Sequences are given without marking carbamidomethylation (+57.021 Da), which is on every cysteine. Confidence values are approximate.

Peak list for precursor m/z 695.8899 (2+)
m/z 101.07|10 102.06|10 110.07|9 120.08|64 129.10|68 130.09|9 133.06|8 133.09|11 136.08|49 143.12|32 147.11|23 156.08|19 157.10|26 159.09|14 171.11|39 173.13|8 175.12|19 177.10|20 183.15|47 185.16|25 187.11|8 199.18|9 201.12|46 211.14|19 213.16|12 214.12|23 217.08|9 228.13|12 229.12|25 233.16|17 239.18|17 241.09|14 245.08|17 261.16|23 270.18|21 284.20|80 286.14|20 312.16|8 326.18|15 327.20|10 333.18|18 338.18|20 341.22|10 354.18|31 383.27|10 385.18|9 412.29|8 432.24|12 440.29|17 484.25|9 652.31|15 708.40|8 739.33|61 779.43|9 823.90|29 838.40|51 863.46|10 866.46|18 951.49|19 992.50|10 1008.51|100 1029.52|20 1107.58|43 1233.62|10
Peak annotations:
* 175.12 = y1 +R
* 338.18 = y2 +Y
* 652.31 = y5 +NAE
* 739.33 = y6 +S
* 838.40 = y7 +V
* 951.49 = y8 +L
* 1008.51 = y9 +G
* 1107.58 = y10 +V
* 171.11 = b2 +GL
* 284.20 = b3 +I
* 383.27 = b4 +V
* 440.29 = b5 +G
* 143.12 = a2
* 412.29 = a5
* 270.18 = internal IVG
* 102.06 = E immonium
* 136.08 = Y immonium
Ranking: {"GLIVGLVSNAEYR": "99%"}
PTMs: none
Matched intensity: 41%
Protein: (thale cress) hypothetical protein (At5g44730, A0A178UJ81)
Protein positions: 132-144
Species: Arabidopsis thaliana
Observed mass: 1389.765 Da
Stretches of unproven order: G1-L2, N9-E11

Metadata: The biological material was derived from Arabidopsis thaliana. Sample details: material: anthers; time: flower stage 12-15; genotype: QQS overexpression (35S:QQS-GFP); extract: anti-GFP immunoprecipitation. Peptides were generated by digestion with trypsin. For these measurements the instrument was LTQ and fragmentation was done by HCD.